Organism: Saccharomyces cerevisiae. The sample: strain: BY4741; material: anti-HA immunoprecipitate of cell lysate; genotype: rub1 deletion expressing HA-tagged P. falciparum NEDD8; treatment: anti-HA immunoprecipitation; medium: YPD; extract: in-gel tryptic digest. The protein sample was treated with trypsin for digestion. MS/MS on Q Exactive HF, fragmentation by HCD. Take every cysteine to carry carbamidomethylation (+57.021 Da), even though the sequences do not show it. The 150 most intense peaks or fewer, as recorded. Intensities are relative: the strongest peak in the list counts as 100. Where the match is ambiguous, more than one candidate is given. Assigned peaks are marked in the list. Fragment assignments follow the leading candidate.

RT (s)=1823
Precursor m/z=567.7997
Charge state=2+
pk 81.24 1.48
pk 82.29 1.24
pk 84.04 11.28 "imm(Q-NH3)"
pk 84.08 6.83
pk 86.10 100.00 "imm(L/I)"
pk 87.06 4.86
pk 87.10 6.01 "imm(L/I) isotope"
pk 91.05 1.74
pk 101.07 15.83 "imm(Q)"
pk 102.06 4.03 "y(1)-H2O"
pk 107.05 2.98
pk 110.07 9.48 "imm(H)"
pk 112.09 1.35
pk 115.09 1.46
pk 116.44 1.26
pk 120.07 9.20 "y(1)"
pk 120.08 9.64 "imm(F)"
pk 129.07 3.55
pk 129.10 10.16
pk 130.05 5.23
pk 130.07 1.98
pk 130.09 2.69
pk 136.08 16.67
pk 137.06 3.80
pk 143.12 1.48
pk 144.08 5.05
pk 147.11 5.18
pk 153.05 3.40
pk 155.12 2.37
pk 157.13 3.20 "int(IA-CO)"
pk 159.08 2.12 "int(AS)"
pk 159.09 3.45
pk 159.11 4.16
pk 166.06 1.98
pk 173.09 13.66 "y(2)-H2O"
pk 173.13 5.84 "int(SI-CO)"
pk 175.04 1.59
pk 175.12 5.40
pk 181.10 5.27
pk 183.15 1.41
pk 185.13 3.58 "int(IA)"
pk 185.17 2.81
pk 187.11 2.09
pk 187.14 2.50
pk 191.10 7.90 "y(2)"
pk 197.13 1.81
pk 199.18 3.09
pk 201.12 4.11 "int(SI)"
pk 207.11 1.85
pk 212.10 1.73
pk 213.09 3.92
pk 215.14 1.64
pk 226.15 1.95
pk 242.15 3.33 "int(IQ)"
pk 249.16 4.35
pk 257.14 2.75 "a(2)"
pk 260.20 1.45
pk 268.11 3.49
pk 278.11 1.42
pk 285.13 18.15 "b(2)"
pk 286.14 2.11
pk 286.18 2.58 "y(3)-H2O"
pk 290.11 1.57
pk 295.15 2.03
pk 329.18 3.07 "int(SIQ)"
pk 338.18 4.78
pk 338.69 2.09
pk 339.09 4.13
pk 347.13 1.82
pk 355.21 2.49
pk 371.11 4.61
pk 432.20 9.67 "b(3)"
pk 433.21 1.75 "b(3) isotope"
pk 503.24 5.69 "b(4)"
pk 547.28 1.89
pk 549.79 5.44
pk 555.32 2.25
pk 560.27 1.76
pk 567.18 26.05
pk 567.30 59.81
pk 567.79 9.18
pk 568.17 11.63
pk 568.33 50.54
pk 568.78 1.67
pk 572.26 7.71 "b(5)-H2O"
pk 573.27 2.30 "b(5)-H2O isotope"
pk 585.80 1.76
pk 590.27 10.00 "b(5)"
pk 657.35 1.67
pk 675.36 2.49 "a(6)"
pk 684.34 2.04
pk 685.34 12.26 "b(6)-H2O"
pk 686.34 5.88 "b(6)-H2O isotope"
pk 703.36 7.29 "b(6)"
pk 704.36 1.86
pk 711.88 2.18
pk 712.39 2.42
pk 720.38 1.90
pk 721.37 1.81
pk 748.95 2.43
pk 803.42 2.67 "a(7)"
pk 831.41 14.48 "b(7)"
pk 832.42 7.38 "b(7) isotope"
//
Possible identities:
1) FHFASIQIAT [99%]
Modified residues: none; Chemical formula: C54H79N13O14; Theoretical neutral mass: 1133.5869 Da; Mass error: -1.8 ppm; Intensity explained: 48%; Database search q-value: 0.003; Organism: Saccharomyces cerevisiae; Specificity: one end was not made by the enzyme; Residues whose order the peaks leave open: F1-H2